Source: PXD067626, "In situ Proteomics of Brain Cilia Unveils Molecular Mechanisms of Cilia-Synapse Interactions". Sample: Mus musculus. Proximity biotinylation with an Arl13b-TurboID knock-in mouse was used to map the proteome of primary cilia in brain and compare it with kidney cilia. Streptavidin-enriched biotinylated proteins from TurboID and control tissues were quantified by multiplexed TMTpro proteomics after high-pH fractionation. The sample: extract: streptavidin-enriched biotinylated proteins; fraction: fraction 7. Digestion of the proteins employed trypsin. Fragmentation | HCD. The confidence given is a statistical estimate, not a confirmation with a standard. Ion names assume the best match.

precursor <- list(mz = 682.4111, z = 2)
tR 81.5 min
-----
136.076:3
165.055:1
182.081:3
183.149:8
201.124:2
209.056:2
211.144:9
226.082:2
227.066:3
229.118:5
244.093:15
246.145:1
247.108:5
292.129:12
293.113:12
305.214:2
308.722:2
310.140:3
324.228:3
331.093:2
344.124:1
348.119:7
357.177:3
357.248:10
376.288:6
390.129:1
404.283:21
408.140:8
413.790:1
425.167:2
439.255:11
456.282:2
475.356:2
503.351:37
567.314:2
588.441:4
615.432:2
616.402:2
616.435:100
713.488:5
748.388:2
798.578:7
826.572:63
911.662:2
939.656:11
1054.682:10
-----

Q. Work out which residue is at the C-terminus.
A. Tyrosine (Y)

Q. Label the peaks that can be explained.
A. 136.076 [immonium Y], 182.081 [y1], 183.149 [int LP-CO], 201.124 [int ID-CO], 211.144 [int LP], 229.118 [int ID], 244.093 [int DQ], 292.129 [y2-H2O], 293.113 [y2-NH3], 305.214 [cleaved tag], 310.140 [y2], 324.228 [int LPL], 357.177 [int IDQ], 376.288 [a1], 404.283 [b1], 408.140 [y3-NH3], 425.167 [y3], 439.255 [int PLID], 475.356 [a2], 503.351 [b2], 567.314 [int PLIDQ], 588.441 [a3], 616.435 [b3], 713.488 [b4], 748.388 [y6], 798.578 [a5], 826.572 [b5], 911.662 [a6], 939.656 [b6], 1054.682 [b7]

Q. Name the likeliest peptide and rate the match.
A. [TMTpro]-VVLPLIDQY (very strong, 99%)